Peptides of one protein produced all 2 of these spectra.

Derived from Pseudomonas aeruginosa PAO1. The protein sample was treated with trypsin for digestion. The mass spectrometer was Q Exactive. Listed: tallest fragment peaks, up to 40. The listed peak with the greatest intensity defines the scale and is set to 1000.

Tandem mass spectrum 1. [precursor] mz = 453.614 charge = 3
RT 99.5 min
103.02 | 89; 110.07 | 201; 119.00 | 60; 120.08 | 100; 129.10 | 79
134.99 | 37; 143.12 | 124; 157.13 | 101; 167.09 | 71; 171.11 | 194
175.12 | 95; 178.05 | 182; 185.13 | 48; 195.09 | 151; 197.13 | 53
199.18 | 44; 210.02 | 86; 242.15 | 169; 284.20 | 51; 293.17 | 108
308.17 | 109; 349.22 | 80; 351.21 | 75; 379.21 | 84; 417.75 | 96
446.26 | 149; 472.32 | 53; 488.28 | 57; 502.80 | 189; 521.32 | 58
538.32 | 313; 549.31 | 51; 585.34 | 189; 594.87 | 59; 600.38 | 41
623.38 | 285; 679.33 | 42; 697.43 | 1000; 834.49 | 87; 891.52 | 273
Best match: LGLAIGHPQLLAR (very high, 99%)
Fragment assignments: y6 697.43; y10^2 538.32; y12^2 623.38; y8 891.52; imm(H) 110.07; b2 171.11; y9^2 502.80; int. QL 242.15; int. GH 195.09; y8^2 446.26; a2 143.12; int. IGH 308.17; int. LA-28 157.13; y7^2 417.75; y1 175.12; y7 834.49; int. AIGH 379.21; y6^2 349.22; int. GH-28 167.09; y11^2 594.87; y4 472.32; b3 284.20; int. LA 185.13; y5 600.38

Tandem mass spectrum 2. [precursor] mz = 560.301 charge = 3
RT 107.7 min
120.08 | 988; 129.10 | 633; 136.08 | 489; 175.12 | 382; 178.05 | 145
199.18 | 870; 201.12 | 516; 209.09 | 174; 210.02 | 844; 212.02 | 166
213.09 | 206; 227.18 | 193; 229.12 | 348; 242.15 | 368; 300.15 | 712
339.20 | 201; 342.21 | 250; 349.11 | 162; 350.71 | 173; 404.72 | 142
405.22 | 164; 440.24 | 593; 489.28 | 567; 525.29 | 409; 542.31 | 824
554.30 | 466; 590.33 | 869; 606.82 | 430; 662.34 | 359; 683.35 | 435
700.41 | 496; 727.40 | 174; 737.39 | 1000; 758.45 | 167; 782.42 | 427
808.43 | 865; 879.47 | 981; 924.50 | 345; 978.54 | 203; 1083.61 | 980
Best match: QPLQYAVAAFTGKER (very high, 99%)
Fragment assignments: y6 737.39; imm(F) 120.08; y8 879.47; y5 590.33; y7 808.43; y8^2 440.24; y4 489.28; imm(Y) 136.08; precursor-18^3 554.30; b6-18 683.35; y11^2 606.82; b7-18 782.42; y10^2 525.29; y1 175.12; int. LQ 242.15; y12-17^2 662.34; b9-18 924.50; y9 978.54; b3 339.20; b2-17 209.09; y13^2 727.40; y7^2 404.72

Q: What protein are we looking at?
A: Probable aminotransferase (PA2531, Q9I0V2).

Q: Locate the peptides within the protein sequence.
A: QPLQYAVAAFTGKER (102-116), LGLAIGHPQLLAR (239-251).

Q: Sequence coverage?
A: In residues: 28 of 374, or 7%.